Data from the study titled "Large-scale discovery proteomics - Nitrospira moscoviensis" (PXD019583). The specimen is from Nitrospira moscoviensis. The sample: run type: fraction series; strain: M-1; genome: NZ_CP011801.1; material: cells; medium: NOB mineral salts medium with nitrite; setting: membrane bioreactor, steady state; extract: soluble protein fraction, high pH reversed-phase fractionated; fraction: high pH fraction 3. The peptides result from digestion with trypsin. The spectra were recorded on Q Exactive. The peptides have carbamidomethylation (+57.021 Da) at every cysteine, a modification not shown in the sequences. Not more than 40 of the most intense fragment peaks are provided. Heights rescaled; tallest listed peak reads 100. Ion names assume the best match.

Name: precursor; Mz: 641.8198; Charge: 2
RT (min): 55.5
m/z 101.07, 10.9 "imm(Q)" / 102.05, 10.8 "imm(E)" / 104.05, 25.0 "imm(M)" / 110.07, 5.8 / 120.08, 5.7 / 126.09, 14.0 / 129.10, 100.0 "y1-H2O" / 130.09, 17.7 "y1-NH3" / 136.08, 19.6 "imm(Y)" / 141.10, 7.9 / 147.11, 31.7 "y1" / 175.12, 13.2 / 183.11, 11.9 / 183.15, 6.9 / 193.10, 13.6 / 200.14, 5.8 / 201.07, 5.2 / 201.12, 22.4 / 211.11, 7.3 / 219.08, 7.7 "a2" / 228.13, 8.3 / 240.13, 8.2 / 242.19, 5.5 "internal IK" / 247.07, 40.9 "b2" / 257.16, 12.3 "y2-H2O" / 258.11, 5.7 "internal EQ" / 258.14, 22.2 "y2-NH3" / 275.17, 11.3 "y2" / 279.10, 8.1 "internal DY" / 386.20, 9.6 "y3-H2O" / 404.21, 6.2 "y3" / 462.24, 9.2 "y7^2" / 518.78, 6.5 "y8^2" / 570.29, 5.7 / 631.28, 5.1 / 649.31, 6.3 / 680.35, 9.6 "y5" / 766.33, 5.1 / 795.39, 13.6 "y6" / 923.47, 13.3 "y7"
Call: MDIKDYLEQK
ID confidence: 0.99
PTMs: none
Error: -1.9 ppm
Matched intensity: 72%
Protein match: Geranylgeranyl pyrophosphate synthase, chloroplastic (GGPS, A0A0K2G8U0)
Position in protein: 1-10
Species: Nitrospira moscoviensis
Observed mass: 1281.625 Da
Order not shown by the fragments: M1-D2, Y6-L7